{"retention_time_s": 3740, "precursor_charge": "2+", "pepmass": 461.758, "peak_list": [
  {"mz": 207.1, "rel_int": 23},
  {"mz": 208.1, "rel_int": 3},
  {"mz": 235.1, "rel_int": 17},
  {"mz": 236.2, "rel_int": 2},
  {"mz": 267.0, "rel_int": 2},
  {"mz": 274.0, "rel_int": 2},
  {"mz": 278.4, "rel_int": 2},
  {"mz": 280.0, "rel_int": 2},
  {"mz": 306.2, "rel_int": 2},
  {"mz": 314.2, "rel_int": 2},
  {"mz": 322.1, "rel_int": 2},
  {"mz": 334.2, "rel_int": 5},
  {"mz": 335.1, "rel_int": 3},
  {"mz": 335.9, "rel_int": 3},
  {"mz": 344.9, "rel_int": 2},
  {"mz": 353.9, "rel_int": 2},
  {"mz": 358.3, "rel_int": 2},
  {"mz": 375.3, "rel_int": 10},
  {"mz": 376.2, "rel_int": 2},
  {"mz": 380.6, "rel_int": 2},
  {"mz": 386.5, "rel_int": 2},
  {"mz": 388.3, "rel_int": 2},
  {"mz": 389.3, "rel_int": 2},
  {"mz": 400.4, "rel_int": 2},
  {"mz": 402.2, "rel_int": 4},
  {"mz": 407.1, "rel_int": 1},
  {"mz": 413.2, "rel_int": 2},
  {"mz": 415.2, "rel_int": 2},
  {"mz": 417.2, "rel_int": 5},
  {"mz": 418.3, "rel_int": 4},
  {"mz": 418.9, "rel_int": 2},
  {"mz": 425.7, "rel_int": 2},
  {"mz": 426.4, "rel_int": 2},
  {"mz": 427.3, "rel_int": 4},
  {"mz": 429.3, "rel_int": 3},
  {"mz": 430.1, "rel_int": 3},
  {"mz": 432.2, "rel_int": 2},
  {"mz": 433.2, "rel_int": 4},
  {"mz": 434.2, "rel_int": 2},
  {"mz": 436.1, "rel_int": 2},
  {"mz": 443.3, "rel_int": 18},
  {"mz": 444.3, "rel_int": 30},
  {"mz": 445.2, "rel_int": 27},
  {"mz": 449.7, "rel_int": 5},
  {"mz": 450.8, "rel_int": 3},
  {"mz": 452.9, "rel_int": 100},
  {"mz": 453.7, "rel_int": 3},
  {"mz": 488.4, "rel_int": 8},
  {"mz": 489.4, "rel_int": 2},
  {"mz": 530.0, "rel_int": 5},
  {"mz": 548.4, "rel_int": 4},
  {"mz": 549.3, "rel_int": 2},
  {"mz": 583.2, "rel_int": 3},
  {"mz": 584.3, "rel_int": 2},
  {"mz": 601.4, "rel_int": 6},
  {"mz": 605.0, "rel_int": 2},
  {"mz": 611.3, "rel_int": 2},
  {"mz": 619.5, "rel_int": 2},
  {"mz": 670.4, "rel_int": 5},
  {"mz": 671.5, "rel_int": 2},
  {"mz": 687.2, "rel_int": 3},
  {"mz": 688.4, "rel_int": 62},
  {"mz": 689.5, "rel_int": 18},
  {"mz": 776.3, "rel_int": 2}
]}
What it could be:
* SFSLLPMK (secure)
Mods: none; Elemental formula: C43H71N9O11S; Precursor neutral mass: 921.501 Da; Order not fixed by the main ion series: S1-F2, P6-K8
Peak identities:
207.1 a2
235.1 b2
358.3 y3-NH3
375.3 y3
376.2 y3 iso1
417.2 b4-H2O
452.9 prec-H2O^2
488.4 y4
489.4 y4 iso1
548.4 b5
601.4 y5
670.4 y6-H2O
671.5 y6-H2O iso1
688.4 y6
689.5 y6 iso1

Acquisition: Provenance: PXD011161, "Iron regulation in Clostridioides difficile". The specimen is from Clostridioides difficile 050-P50-2011. Experimental condition: material: cells (cytoplasmic proteome); genotype: wild type; treatment: high iron; dose: 15 µM iron; time: exponential growth phase; medium: Clostridium difficile minimal medium (CDMM). Digested with trypsin. Peptides were fragmented with CID and the spectra were recorded on LTQ Orbitrap Elite. Fragment tolerance: 0.5 m/z.